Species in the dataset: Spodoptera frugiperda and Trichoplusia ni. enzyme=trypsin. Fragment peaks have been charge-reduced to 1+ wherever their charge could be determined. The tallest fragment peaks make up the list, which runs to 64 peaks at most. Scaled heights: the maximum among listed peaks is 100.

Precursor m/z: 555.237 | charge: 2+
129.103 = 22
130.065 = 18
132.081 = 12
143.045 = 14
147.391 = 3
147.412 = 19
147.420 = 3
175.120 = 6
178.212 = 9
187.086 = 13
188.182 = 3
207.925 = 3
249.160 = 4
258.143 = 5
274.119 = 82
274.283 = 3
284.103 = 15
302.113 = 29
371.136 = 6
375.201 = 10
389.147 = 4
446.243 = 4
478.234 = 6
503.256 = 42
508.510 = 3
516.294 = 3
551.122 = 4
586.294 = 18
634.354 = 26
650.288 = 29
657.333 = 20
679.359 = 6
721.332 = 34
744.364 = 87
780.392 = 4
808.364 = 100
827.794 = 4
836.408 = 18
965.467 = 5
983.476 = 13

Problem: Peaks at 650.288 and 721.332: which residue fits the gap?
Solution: Taking the difference yields 71.044, in agreement with alanine (A), residue mass 71.037.

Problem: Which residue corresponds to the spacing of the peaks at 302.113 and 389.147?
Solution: Gap: 87.034 | Match: serine (S) | Residue mass: 87.032

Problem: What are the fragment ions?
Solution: 175.120 y1, 375.201 y3, 446.243 y4, 503.256 y5, 650.288 y6, 721.332 y7, 808.364 y8, 302.113 b2, 389.147 b3, 586.294 y6-64, 657.333 y7-64, 744.364 y8-64, 284.103 b2-18, 371.136 b3-18, 274.119 a2

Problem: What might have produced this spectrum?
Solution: DWSAM(ox)GAAER, probability 0.99

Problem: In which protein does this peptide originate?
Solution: carnosine N-methyltransferase (LOC113504123, A0A7E5WPI6, Trichoplusia ni), residues 139 to 148.

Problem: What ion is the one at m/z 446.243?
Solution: That's y4 at m/z 446.243, in other words the last 4 residues (AAER), charge 1+.

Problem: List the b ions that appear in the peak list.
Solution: b2 and b3.